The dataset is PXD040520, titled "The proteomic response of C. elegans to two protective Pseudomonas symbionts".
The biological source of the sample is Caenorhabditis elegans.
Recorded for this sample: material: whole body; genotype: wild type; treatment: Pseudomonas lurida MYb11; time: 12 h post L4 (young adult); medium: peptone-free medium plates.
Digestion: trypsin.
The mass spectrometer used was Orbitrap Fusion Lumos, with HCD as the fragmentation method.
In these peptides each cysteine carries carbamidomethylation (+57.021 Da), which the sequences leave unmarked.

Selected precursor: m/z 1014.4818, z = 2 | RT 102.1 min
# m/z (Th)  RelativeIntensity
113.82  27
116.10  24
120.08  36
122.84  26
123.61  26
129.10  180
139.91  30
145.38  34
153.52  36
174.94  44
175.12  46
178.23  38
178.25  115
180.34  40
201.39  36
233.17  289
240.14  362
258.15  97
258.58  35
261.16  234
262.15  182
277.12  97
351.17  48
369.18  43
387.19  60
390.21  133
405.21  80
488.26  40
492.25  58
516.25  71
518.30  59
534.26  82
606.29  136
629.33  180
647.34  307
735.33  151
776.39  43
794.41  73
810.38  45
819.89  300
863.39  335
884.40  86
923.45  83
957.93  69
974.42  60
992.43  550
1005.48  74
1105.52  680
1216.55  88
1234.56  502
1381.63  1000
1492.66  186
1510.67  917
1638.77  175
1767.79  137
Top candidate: IFEKEFELEQENTESR (secure)
Formula: C88H134N22O33
Intensity explained: 89%
Bond coverage: 14 of 15
Order taken from the database: T13-E14
Fragment annotation: 175.12 is y1, 262.15 is y2, 492.25 is y4, 606.29 is y5, 735.33 is y6, 863.39 is y7, 992.43 is y8, 1105.52 is y9, 1234.56 is y10, 1381.63 is y11, 1510.67 is y12, 1638.77 is y13, 819.89 is y13^2+, 1767.79 is y14, 884.40 is y14^2+, 957.93 is y15^2+, 261.16 is b2, 390.21 is b3, 518.30 is b4, 647.34 is b5, 794.41 is b6, 923.45 is b7, 974.42 is y8-H2O, 1216.55 is y10-H2O, 1492.66 is y12-H2O, 629.33 is b5-H2O, 810.38 is b13-H2O^2+, 233.17 is a2, 1005.48 is prec-H2O^2+, 240.14 is internal-EK-H2O, 258.15 is internal-EK, 277.12 is internal-FE, 405.21 is internal-FEK, 534.26 is internal-FEKE, 120.08 is Imm-F